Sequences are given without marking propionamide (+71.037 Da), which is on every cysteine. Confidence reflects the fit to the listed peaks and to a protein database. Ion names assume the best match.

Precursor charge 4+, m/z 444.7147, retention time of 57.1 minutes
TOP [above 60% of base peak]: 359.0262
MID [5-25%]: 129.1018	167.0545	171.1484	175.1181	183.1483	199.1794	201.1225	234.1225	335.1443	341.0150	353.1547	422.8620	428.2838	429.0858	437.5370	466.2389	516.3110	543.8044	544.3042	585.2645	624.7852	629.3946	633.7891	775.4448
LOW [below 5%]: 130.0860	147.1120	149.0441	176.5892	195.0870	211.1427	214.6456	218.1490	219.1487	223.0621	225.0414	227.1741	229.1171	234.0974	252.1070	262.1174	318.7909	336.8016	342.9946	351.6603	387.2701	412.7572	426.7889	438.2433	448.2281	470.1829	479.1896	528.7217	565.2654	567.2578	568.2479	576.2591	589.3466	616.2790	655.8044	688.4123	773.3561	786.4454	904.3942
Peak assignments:
- y1+ +R, 175.1181
- y4+ +FQD, 565.2654
- y11++, 655.8044
- b2+ +HG, 195.0870
- b3+ +G, 252.1070
- b4+ +T, 353.1547
- b5+ +I, 466.2389
- b8+ +PIV, 775.4448
- b3-H2O+, 234.0974
- b4-H2O+, 335.1443
- b5-H2O+, 448.2281
- a5+, 438.2433
Potential peptides:
* HGGTIPIVPTAEFQDR + a calcium ion in place of two protons (+37.947 Da) (site open) | toss-up, 40%
Observed mass: 1774.830 Da

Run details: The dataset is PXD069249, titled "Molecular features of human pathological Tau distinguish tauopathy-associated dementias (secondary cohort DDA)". The material is from Homo sapiens. Proteolysis was carried out with trypsin. Instrument and fragmentation method: Q Exactive HF, HCD.